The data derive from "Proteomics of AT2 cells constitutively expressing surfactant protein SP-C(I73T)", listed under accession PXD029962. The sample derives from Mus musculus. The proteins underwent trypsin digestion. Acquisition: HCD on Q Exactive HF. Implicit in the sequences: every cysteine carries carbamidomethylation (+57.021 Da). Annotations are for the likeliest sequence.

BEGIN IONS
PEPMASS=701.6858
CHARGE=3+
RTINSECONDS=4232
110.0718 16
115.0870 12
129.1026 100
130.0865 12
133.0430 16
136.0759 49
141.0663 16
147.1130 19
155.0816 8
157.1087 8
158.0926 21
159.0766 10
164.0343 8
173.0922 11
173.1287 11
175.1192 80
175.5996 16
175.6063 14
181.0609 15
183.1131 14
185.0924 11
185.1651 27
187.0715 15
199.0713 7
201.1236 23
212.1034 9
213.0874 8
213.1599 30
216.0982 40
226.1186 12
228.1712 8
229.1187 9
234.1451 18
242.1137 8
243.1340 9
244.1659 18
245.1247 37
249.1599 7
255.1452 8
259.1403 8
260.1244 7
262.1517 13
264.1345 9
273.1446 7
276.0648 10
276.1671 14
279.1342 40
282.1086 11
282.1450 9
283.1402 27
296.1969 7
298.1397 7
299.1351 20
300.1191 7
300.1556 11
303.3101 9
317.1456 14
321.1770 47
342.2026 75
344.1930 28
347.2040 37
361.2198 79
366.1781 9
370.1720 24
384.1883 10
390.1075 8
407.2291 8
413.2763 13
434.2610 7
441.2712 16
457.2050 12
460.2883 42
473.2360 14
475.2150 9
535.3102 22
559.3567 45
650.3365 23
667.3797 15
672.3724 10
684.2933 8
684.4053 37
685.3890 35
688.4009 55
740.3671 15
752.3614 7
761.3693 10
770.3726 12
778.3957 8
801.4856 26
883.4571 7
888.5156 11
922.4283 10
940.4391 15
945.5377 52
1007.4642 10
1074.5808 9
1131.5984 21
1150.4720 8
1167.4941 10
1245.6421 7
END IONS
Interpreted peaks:
175.12: y1
342.20: int LEV
688.40: y6
945.54: y9
559.36: y5
460.29: y4
216.10: b2
347.20: y3
283.14: int PGQ
801.49: y7
370.17: b4-H2O
1131.60: y11
158.09: y1-NH3
299.14: b3-H2O
276.17: y2
317.15: b3
457.21: b5-H2O
888.52: y8
384.19: int PGQT
475.22: b5
1074.58: y10
259.14: y2-NH3
242.11: int SPG
157.11: y1-H2O
1245.64: y12
260.12: int TAS
199.07: b2-NH3
300.12: b3-NH3
Possible sequences:
1) SQTASPGQTNGEGSLEVLATR - 99%
Molecular formula: C85H143N27O35; Monoisotopic mass: 2102.0240 Da; Error: +5.5 ppm; Matched intensity: 36%; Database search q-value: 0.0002; From protein: PDZ and LIM domain protein 2 (Pdlim2, Q8R1G6); Position in protein: 83-103; Order taken from the database: S1-Q2, A4-S5, P6-T9